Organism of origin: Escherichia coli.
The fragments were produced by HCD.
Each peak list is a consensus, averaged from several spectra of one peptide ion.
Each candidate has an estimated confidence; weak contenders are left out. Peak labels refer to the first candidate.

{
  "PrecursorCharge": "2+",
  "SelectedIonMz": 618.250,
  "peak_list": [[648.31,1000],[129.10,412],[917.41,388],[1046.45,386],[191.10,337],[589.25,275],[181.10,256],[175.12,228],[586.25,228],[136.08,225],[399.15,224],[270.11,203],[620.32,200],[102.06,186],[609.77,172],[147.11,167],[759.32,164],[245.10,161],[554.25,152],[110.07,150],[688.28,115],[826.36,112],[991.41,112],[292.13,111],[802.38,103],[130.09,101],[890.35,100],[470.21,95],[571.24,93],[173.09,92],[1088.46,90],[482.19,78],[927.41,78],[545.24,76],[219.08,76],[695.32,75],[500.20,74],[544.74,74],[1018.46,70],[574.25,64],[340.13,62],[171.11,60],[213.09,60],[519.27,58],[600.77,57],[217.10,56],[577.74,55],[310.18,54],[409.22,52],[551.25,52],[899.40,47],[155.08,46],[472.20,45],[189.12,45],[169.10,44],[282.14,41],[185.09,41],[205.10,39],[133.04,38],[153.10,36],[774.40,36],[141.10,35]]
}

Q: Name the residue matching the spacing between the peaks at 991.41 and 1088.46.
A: It works out to 97.05, which fits proline (P) (residue mass 97.05).

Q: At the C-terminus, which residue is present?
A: The residue is lysine (K).

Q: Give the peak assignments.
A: 147.11 y1 +K; 310.18 y2 +Y; 470.21 y3 +C(+57.02); 688.28 y5 +AM(+15.99); 759.32 y6 +A; 890.35 y7 +M; 991.41 y8 +T; 1088.46 y9 +P; 544.74 y9^2; 245.10 b2 +M(+15.99)P; 129.10 y1-18; 130.09 y1-17; 695.32 y6-64; 826.36 y7-64; 927.41 y8-64; 181.10 b2-64; 282.14 b3-64; 217.10 a2; 586.25 parent-64^2; 133.04 C(cam) immonium; 136.08 Y immonium; 545.24 y9^2 iso1

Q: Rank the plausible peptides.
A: M(+15.99)PTMAAM(+15.99)C(+57.02)YK [confident, 99%]

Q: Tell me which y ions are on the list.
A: y1, y2, y3, y5, y6, y7, y8 and y9.

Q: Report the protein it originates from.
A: Citrate synthase (gltA, P0ABH7), residues 169 to 178.

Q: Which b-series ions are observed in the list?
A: b2.

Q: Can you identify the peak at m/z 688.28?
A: It is y5 at m/z 688.28: the last 5 residues (AMCYK), charge 1+.